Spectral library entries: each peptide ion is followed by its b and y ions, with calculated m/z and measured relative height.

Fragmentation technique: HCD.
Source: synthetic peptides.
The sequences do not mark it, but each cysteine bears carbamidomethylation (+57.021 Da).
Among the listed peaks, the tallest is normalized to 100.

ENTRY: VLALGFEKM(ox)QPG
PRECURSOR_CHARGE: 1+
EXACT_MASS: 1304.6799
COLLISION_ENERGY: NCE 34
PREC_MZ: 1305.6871
284.1969 / 100 = b3
730.4134 / 58 = b7
213.1598 / 46 = b2
454.3024 / 38 = b5
858.5084 / 37 = b8
1133.6023 / 34 = b10
601.3708 / 31 = b6
576.2810 / 26 = y5
1005.5438 / 24 = b9
397.2809 / 17 = b4
173.0921 / 15 = y2
909.4135 / 12 = y8
705.3236 / 9 = y6

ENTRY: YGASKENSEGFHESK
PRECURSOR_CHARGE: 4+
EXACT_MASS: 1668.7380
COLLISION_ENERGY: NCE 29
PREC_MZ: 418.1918
502.8988 / 100 = y14^3
689.8153 / 31 = y12^2
483.8917 / 31 = y13^3
460.2126 / 24 = y12^3
704.3362 / 23 = y6
500.2463 / 16 = y4
234.1448 / 15 = y2
352.6718 / 13 = y6^2
646.2993 / 12 = y11^2
221.0921 / 11 = b2
363.1874 / 8 = y3
147.1128 / 8 = y1
431.2020 / 8 = y11^3
647.3148 / 8 = y5
582.2518 / 7 = y10^2
460.7090 / 6 = y8^2
517.7305 / 6 = y9^2
324.1610 / 5 = y5^2
250.6268 / 5 = y4^2
833.3788 / 5 = y7
920.4108 / 5 = y8

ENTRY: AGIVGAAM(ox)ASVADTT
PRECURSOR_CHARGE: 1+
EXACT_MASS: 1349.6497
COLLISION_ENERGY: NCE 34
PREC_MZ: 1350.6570
469.2769 / 100 = b6
687.3494 / 80 = b8
540.3140 / 72 = b7
242.1499 / 67 = b3
845.4186 / 33 = b10
341.2183 / 29 = b4
758.3865 / 29 = b9
398.2398 / 27 = b5

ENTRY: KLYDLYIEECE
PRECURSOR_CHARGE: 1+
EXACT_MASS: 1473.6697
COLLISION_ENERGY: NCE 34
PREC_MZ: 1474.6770
796.4240 / 100 = b6
909.5081 / 72 = b7
633.3607 / 64 = b5
520.2766 / 52 = b4
1038.5507 / 42 = b8
1167.5933 / 28 = b9
405.2496 / 26 = b3
308.0911 / 21 = y2
242.1863 / 9 = b2
842.3237 / 7 = y6
437.1337 / 6 = y3
1327.6239 / 6 = b10
566.1763 / 5 = y4

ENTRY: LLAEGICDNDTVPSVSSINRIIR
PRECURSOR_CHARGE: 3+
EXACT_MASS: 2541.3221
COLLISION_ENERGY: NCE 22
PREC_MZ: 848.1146
973.4916 / 100 = y17^2
1058.5444 / 59 = y19^2
1158.5842 / 40 = y21^2
227.1754 / 32 = b2
597.3607 / 30 = b6
621.3699 / 26 = y11^2
1123.0657 / 25 = y20^2
427.2551 / 22 = b4
893.4763 / 22 = y16^2
298.2125 / 18 = b3
1030.0337 / 15 = y18^2
484.2766 / 13 = b5
835.9628 / 13 = y15^2
721.4279 / 7 = y13^2
778.9414 / 5 = y14^2
757.3913 / 5 = b7
1301.6042 / 3 = b12
670.9041 / 3 = y12^2
479.7932 / 3 = y8^2
872.4182 / 3 = b8
175.1190 / 2 = y1
1215.1263 / 1 = y22^2
1101.4882 / 1 = b10
1202.5358 / 1 = b11
572.8435 / 1 = y10^2

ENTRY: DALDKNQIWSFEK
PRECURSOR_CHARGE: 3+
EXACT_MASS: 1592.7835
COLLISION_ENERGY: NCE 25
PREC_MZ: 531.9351
704.3670 / 100 = y11^2
696.3351 / 93 = y5
647.8250 / 54 = y10^2
785.3788 / 36 = b7
187.0713 / 30 = b2
510.2558 / 22 = y4
393.1931 / 18 = b7^2
348.6712 / 9 = y5^2
590.3115 / 9 = y9^2
809.4192 / 9 = y6
898.4629 / 8 = b8
300.1554 / 7 = b3
449.7351 / 6 = b8^2
423.2238 / 5 = y3
526.2640 / 5 = y8^2
147.1128 / 4 = y1
657.3203 / 3 = b6
405.2133 / 3 = y6^2
276.1554 / 3 = y2
1051.5208 / 3 = y8
543.2773 / 2 = b5
542.7747 / 2 = b9^2
739.8856 / 2 = y12^2
415.1823 / 1 = b4
937.4778 / 1 = y7
329.1638 / 1 = b6^2
586.2908 / 1 = b10^2

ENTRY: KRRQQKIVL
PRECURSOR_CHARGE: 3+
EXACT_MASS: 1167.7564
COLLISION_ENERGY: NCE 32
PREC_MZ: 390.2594
413.2619 / 100 = b6^2
469.8040 / 41 = b7^2
132.1019 / 25 = y1
519.3382 / 19 = b8^2
349.2144 / 7 = b5^2
231.1703 / 6 = y2
697.4216 / 2 = b5
825.5166 / 2 = b6
441.3045 / 1 = b3
569.3630 / 1 = b4
221.1559 / 1 = b3^2

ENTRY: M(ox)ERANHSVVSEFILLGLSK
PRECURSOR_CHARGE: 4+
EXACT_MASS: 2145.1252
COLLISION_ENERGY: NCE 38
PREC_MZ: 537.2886
628.7880 / 100 = b11^2
630.4185 / 93 = y6
421.6823 / 85 = b7^2
404.2504 / 70 = y4
520.7507 / 70 = b9^2
517.3344 / 65 = y5
471.2165 / 62 = b8^2
234.1448 / 60 = y2
147.1128 / 49 = y1
702.3223 / 37 = b12^2
564.2667 / 26 = b10^2
743.5026 / 17 = y7
1040.4941 / 16 = b9
378.1663 / 16 = b6^2
347.2289 / 16 = y3
941.4258 / 16 = b8
755.3253 / 14 = b6

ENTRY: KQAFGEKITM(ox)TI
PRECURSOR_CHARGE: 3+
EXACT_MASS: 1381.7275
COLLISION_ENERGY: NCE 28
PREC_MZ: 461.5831
502.2822 / 100 = b9^2
132.1019 / 95 = y1
233.1496 / 65 = y2
575.7999 / 60 = b10^2
661.3304 / 51 = b6
626.3237 / 49 = b11^2
328.1979 / 38 = b3
594.3167 / 33 = y5
475.2664 / 33 = b4
451.7584 / 24 = b8^2
789.4254 / 24 = b7
532.2878 / 22 = b5
257.1608 / 16 = b2
902.5094 / 10 = b8
1003.5571 / 8 = b9
395.2163 / 5 = b7^2
331.1689 / 3 = b6^2
722.4117 / 3 = y6
266.6476 / 3 = b5^2
380.1850 / 2 = y3
238.1368 / 2 = b4^2

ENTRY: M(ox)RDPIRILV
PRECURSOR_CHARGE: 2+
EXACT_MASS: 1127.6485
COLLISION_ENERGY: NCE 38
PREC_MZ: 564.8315
710.4923 / 100 = y6
419.1707 / 21 = b3
825.5193 / 18 = y7
491.3138 / 11 = y8^2
393.2080 / 9 = b6^2
231.1703 / 8 = y2
500.3555 / 5 = y4
118.0863 / 4 = y1
506.2920 / 3 = b8^2
629.3076 / 3 = b5
613.4396 / 3 = y5
355.7498 / 3 = y6^2
516.2235 / 3 = b4
304.1438 / 2 = b2
449.7500 / 2 = b7^2
315.1574 / 1 = b5^2
344.2544 / 1 = y3

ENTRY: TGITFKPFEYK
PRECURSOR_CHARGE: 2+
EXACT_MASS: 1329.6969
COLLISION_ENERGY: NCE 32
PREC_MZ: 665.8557
683.3399 / 100 = y5
310.1761 / 59 = y2
1059.5509 / 44 = y8
530.2791 / 30 = y8^2
811.4349 / 30 = y6
147.1128 / 27 = y1
958.5033 / 27 = y7
272.1605 / 26 = b3
373.2082 / 18 = b4
373.2158 / 18 = b7^2
159.0764 / 16 = b2
615.3319 / 13 = y10^2
1021.5353 / 12 = b9
586.8212 / 12 = y9^2
439.2187 / 8 = y3
520.2766 / 7 = b5
586.2871 / 7 = y4
648.3715 / 4 = b6
406.2211 / 3 = y6^2
1184.5986 / 3 = b10
479.7553 / 3 = y7^2
1172.6350 / 3 = y9
892.4927 / 2 = b8
1229.6565 / 2 = y10
745.4243 / 1 = b7
511.2713 / 1 = b9^2
342.1736 / 1 = y5^2
592.8030 / 1 = b10^2

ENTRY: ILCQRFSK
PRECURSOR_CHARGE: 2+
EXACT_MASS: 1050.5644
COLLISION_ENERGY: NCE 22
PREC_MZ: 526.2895
825.4036 / 100 = y6
413.2054 / 84 = y6^2
469.7475 / 74 = y7^2
227.1754 / 46 = b2
905.4662 / 26 = b7
147.1128 / 25 = y1
665.3729 / 18 = y5
938.4877 / 16 = y7
818.4341 / 13 = b6
234.1448 / 12 = y2
387.2061 / 9 = b3
537.3143 / 7 = y4
381.2133 / 7 = y3
453.2367 / 6 = b7^2
671.3657 / 5 = b5

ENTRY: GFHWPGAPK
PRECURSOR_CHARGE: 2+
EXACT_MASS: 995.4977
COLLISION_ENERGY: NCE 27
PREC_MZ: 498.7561
396.7112 / 100 = y7^2
469.2769 / 51 = y5
655.3562 / 51 = y6
342.1561 / 48 = b3
244.1656 / 41 = y2
753.3467 / 22 = b7
528.2354 / 19 = b4
792.4152 / 11 = y7
147.1128 / 8 = y1
425.7034 / 4 = b8^2
372.2242 / 3 = y4
315.2027 / 3 = y3
682.3096 / 2 = b6
205.0972 / 2 = b2
625.2881 / 2 = b5
377.1770 / 2 = b7^2
328.1818 / 1 = y6^2

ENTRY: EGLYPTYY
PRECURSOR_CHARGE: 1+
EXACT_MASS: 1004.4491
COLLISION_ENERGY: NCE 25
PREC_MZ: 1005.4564
543.2449 / 100 = y4
345.1445 / 14 = y2
706.3083 / 12 = y5
300.1554 / 10 = b3
824.3825 / 7 = b7
661.3192 / 6 = b6
463.2187 / 5 = b4
446.1922 / 2 = y3
560.2715 / 2 = b5
187.0713 / 2 = b2
182.0812 / 1 = y1
819.3923 / 1 = y6
876.4138 / 1 = y7